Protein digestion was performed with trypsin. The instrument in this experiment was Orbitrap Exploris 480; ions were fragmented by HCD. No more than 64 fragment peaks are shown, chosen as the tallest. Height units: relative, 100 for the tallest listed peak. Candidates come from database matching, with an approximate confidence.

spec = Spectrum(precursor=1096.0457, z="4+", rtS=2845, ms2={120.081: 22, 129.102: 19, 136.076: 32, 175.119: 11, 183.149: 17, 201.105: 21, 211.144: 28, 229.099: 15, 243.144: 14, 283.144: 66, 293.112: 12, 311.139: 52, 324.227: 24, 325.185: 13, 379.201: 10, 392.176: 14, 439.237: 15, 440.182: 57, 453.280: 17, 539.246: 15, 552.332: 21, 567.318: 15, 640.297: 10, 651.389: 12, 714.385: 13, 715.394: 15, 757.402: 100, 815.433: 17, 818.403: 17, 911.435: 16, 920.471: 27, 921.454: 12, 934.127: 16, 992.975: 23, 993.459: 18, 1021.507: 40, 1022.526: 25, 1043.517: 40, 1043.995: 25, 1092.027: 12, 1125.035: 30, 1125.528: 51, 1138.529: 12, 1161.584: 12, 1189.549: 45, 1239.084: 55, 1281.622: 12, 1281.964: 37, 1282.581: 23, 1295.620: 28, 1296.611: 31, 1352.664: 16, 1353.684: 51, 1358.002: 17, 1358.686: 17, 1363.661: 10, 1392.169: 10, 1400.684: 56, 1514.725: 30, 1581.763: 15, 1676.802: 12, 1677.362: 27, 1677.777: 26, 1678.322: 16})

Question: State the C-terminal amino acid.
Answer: R, that is, arginine.

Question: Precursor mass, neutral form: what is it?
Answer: 4380.154 Da, the result of (m/z minus 1.00728) times 4.

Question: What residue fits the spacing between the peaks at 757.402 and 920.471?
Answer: The interval measures 163.069 and matches tyrosine (Y), residue mass 163.063.

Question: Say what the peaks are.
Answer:
m/z 175.119: y1+ +R
m/z 757.402: y6+
m/z 379.201: y6++
m/z 920.471: y7+ +Y
m/z 1021.507: y8+ +T
m/z 1363.661: y11+ +ENV
m/z 818.403: y14++ +GSK
m/z 911.435: y16++ +AD
m/z 992.975: y17++ +Y
m/z 1043.517: y18++ +T
m/z 1125.035: y19++ +Y
m/z 1189.549: y20++ +E
m/z 1239.084: y21++ +V
m/z 1295.620: y22++ +I
m/z 1400.684: y24++ +PL
m/z 934.127: y24+++
m/z 1514.725: y26++ +PM
m/z 1676.802: y30++
m/z 1281.622: y34+++
m/z 311.139: b2+ +FY
m/z 440.182: b3+ +E
m/z 539.246: b4+ +V
m/z 640.297: b5+ +T
m/z 1353.684: b12+
m/z 1581.763: b14+ +PM
m/z 1392.169: y24-NH3++
m/z 283.144: a2+
m/z 183.149: internal-IP-CO
m/z 201.105: internal-PM-CO
m/z 211.144: internal-IP
m/z 229.099: internal-PM
m/z 243.144: internal-NK
m/z 293.112: internal-YE
m/z 324.227: internal-PLI
m/z 325.185: internal-PGGI
m/z 439.237: internal-IPMP
m/z 651.389: internal-PMPLIV
m/z 120.081: imm. F
m/z 136.076: imm. Y
m/z 1125.528: y19++ M+1
m/z 1281.964: y34+++ M+1

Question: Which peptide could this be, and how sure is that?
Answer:
1) FYEVTFNKPGGIPMPLIVEYTYADGSKENVTYPAEVWR	very high, 99%

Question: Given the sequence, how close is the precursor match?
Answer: Theoretical m/z = 1096.0436, thus error = +1.9 ppm.

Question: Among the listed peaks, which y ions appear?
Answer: y1, y6, y7, y8, y11, y14, y16, y17, y18, y19, y20, y21, y22, y24, y26, y30 and y34.